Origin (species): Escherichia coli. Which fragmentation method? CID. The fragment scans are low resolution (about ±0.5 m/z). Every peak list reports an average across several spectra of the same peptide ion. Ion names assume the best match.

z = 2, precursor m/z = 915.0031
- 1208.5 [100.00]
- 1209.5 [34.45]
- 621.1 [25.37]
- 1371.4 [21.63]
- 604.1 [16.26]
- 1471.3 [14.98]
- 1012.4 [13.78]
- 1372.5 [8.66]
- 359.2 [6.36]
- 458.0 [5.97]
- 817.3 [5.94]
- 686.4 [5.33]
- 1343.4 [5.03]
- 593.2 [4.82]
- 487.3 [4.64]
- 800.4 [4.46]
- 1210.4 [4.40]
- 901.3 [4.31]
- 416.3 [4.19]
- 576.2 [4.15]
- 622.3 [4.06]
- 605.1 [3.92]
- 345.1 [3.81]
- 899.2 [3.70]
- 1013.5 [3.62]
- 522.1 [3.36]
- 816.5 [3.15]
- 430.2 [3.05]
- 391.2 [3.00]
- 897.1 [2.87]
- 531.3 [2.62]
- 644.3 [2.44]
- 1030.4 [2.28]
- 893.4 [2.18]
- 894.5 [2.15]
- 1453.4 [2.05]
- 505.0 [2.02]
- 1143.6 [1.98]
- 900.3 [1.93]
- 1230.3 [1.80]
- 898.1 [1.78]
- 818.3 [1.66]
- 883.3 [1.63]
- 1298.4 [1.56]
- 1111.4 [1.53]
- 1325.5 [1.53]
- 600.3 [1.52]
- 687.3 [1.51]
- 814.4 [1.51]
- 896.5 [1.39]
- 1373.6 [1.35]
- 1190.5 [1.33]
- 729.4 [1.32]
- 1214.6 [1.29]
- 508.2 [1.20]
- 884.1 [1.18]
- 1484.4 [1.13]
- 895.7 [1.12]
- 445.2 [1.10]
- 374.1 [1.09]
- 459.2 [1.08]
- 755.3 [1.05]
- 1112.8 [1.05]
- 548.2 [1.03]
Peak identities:
- y3 +QLR, 416.3
- y4 +D, 531.3
- y5 +I, 644.3
- y9, 1012.4
- y11 +PV, 1208.5
- y12 +Y, 1371.4
- y12^2+, 686.4
- b3 +MVN, 345.1
- b4 +I, 458.0
- b5 +Y, 621.1
- b7 +PV, 817.3
- y8-H2O, 893.4
- b5-NH3, 604.1
- b8-NH3, 901.3
- a4, 430.2
- a5, 593.2
- b5-NH3 isotope, 605.1
- b7 isotope, 818.3
- y9 isotope, 1013.5
- y11 isotope, 1209.5
- y12 isotope, 1372.5
Sequence: MVNIYPVTPGLIDQLR
Confidence: 99%
PTMs: none
Formula: C83H137N21O23S
Backbone bonds with an ion: 7 of 15
From protein: Putative polysaccharide export protein GfcE (gfcE, P0A932)
Protein positions: 49-64